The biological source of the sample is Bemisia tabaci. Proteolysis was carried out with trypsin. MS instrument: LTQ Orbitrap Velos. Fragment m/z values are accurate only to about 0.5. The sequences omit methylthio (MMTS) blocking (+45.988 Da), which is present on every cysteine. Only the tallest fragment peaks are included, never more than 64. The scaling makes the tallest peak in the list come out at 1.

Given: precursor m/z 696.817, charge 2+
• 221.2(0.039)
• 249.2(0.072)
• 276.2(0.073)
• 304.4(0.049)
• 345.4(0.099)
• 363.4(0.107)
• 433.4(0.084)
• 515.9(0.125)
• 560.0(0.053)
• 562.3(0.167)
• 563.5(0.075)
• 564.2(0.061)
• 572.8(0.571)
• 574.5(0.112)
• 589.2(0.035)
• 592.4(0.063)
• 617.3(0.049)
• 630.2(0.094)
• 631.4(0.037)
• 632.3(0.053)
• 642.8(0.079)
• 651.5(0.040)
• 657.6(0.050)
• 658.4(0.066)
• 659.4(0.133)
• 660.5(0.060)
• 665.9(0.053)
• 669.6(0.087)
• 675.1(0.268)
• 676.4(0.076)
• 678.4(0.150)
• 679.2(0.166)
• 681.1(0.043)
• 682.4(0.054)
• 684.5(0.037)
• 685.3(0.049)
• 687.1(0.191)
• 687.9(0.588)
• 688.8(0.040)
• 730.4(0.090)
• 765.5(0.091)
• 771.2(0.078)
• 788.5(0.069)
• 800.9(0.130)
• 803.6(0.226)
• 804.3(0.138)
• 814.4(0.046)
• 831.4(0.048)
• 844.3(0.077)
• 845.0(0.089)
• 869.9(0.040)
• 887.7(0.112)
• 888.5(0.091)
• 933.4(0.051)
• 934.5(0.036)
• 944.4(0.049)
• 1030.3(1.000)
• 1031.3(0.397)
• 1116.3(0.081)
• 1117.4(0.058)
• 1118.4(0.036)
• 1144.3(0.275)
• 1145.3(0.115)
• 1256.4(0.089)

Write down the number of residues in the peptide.
11 residues long.

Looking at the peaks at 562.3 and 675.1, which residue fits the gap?
Measured gap 112.8 versus residue mass 113.1: a match to leucine or isoleucine (L/I).

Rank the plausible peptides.
FTNPEELEEER
ID confidence: 0.99

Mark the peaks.
433.4 is y3; 562.3 is y4; 675.1 is y5; 933.4 is y7; 1030.3 is y8; 515.9 is y8++; 1144.3 is y9; 572.8 is y9++; 249.2 is b2; 589.2 is b5; 831.4 is b7; 814.4 is b7-NH3; 221.2 is a2; 687.9 is parent-H2O++; 934.5 is y7 13C; 1031.3 is y8 13C; 1145.3 is y9 13C

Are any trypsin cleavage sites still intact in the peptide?
The peptide contains none.

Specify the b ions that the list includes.
b2, b5 and b7.